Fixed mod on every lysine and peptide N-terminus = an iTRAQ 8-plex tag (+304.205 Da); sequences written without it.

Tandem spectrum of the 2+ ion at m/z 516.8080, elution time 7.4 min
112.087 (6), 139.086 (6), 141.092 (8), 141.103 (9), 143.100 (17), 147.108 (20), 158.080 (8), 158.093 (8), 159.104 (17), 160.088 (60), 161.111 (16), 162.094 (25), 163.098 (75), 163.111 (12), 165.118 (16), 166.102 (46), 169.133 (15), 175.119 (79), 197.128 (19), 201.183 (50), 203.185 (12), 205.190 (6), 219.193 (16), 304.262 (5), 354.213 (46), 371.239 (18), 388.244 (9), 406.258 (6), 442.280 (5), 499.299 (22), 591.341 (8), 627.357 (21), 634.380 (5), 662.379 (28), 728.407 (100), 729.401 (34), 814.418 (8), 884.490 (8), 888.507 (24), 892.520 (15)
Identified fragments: [(175.12, "y1"), (371.24, "y3"), (442.28, "y4"), (499.30, "y5"), (627.36, "y6"), (406.26, "b1"), (591.34, "b3"), (662.38, "b4"), (158.09, "y1-NH3"), (354.21, "y3-NH3"), (634.38, "a4"), (112.09, "imm(R-NH3)")]
Candidates, best first:
* TQGAPVR: 99%
Formula: C37[13C]7H77N14[15N]O13
Monoisotopic mass: 1031.6030 Da
Precursor error: -1.5 ppm
Matched intensity: 28%
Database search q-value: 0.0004
Protein match: Adenylyl cyclase-associated protein (A0A3Q1GGP0)
Organism: Acanthochromis polyacanthus
Order taken from the database: P5-V6

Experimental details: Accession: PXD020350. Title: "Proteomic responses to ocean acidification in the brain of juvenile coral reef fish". The sample was obtained from Acanthochromis polyacanthus. The sample: material: whole brain; time: juvenile, 5 weeks old; extract: protein, tryptic peptides, SCX fractionated; mixed channels: control and elevated CO2 (short-term, long-term, inter-generational) for sensitive and tolerant parental phenotypes. Proteins were subjected to digestion with trypsin. Data acquired on Q Exactive HF.